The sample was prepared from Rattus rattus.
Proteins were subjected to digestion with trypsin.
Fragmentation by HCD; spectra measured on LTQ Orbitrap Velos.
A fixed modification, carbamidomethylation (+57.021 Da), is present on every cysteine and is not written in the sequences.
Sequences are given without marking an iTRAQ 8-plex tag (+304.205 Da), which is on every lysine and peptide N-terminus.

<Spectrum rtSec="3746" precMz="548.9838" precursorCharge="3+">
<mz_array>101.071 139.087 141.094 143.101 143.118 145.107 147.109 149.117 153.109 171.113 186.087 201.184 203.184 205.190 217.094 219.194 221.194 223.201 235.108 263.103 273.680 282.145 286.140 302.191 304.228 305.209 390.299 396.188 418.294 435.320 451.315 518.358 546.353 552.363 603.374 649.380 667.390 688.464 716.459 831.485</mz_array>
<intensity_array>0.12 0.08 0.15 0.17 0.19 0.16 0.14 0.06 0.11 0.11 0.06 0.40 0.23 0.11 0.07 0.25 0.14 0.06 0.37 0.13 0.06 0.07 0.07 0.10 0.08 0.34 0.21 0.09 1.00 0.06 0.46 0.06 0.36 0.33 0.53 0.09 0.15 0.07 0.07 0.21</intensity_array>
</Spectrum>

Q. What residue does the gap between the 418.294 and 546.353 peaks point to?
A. The residue matching the gap of 128.059 is glutamine (Q), residue mass 128.059.

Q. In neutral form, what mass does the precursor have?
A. The calculation (m/z − 1.00728) × 3 returns 1643.930 Da.

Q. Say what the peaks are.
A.
| m/z | ion |
|---|---|
| 101.071 | Imm-Q |
| 143.118 | GL-CO internal |
| 171.113 | GL internal |
| 186.087 | QG internal |
| 235.108 | DF-CO internal |
| 263.103 | DF internal |
| 286.140 | GLD internal |
| 305.209 | whole tag |
| 390.299 | a1 |
| 418.294 | b1 |
| 451.315 | y1 |
| 518.358 | a2 |
| 546.353 | b2 |
| 552.363 | y2 |
| 603.374 | b3 |
| 649.380 | y3-H2O |
| 667.390 | y3 |
| 688.464 | a4 |
| 716.459 | b4 |
| 831.485 | b5 |

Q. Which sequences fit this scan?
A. IQGLDFDTK
Confidence: 99%

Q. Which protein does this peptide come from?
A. Coiled coil domain containing 88A (Ccdc88a, A0ABK0LW68, Rattus norvegicus), residues 145 to 153.